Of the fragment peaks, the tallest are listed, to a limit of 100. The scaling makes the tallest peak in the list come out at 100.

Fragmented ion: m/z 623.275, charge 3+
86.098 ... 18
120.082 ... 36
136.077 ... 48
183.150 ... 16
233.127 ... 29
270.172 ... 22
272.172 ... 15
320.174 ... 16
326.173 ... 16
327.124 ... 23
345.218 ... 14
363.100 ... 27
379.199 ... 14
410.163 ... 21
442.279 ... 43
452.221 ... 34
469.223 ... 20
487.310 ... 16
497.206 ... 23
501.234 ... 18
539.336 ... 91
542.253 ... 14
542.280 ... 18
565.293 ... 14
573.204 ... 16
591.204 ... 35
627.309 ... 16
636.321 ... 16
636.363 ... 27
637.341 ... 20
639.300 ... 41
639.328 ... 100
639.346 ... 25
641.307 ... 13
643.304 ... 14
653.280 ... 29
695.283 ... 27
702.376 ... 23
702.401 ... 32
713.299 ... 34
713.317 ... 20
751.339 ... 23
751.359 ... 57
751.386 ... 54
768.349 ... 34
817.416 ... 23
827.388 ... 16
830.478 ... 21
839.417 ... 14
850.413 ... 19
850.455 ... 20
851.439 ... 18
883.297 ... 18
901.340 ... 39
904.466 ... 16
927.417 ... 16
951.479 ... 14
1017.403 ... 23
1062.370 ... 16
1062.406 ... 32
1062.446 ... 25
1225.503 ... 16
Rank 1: SC[Carbamidomethyl]DVEPNDTVDALYNR (confidence 0.90)
Modified residues: carbamidomethylation on C2 | Molecular formula: C76H118N22O31S | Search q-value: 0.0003 | Residues whose order the peaks leave open: S1-D3, V4-E5, P6-D8, D11-L13, Y14-R16
Peaks accounted for:
452.221: y3 +YNR
751.386: y6 +DAL
850.455: y7 +V
951.479: y8 +T
639.300: y11++ +PND
363.100: b3 +SC[Carbamidomethyl]D
591.204: b5 +VE
573.204: b5-H2O
86.098: imm(L/I)
136.077: imm(Y)

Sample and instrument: Source organism: Homo sapiens. Enzyme: trypsin. MS instrument: TripleTOF 5600.